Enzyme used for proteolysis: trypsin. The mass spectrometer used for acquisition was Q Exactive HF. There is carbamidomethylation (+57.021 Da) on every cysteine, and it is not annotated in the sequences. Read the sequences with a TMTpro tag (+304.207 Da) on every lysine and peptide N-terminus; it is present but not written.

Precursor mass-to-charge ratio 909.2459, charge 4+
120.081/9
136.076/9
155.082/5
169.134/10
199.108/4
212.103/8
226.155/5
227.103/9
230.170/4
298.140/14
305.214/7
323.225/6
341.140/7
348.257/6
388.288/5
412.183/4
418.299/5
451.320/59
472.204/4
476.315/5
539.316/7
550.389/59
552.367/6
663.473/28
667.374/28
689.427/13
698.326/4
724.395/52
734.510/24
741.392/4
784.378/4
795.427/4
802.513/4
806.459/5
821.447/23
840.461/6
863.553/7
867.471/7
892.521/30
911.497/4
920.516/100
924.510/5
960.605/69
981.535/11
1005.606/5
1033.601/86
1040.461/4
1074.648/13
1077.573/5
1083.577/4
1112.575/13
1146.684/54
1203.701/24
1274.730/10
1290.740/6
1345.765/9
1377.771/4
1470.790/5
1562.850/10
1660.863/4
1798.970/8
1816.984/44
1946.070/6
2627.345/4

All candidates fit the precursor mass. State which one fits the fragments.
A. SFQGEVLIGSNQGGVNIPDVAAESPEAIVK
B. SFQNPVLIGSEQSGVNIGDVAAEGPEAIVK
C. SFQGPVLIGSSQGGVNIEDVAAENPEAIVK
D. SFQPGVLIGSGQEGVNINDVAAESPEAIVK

The answer is C. The b and y ion matches total 9 for A, 10 for B, 21 for C and 14 for D.

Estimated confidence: near certain
Fragment ions: 451.32 [y1], 550.39 [y2], 663.47 [y3], 734.51 [y4], 863.55 [y5], 960.61 [y6], 1074.65 [y7], 1274.73 [y9], 1345.77 [y10], 539.32 [b2], 667.37 [b3], 724.40 [b4], 821.45 [b5], 920.52 [b6], 1033.60 [b7], 1146.68 [b8], 1203.70 [b9], 1290.74 [b10], 1377.77 [b11], 1562.85 [b13], 1946.07 [b17], 892.52 [a6], 1005.61 [a7], 155.08 [int GP], 199.11 [int PE-CO], 212.10 [int NP], 227.10 [int PE], 298.14 [int PEA], 412.18 [int AENP], 472.20 [int NIED], 120.08 [imm. F], 305.21 [tag ion]